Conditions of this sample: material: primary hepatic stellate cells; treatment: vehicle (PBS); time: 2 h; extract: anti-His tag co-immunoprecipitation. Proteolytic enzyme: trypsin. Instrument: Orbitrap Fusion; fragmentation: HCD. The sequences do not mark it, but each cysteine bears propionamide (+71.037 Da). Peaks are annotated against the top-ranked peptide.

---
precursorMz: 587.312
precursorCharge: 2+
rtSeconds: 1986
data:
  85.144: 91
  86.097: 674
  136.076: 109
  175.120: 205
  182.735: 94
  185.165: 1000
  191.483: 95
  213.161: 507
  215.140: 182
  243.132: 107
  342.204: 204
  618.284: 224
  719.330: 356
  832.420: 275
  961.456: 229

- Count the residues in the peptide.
  10 residues.

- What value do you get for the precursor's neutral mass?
  The value is 1172.609 Da, the product of (m/z − 1.00728) and 2.

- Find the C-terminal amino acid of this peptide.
  Arginine, symbol R.

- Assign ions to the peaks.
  {"y1 +R": 175.120, "y5": 618.284, "y6 +T": 719.330, "y7 +L": 832.420, "y8 +E": 961.456, "b2 +VL": 213.161, "b3 +E": 342.204, "a2": 185.165, "int(LT)": 215.140, "imm(L/I)": 86.097}

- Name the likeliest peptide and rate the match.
  #1 VLELTAENER: almost certain

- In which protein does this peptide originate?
  CCAAT/enhancer-binding protein beta (CEBPB, P17676), residues 303 to 312.

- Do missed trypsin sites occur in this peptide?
  Zero.

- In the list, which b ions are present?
  b2 and b3.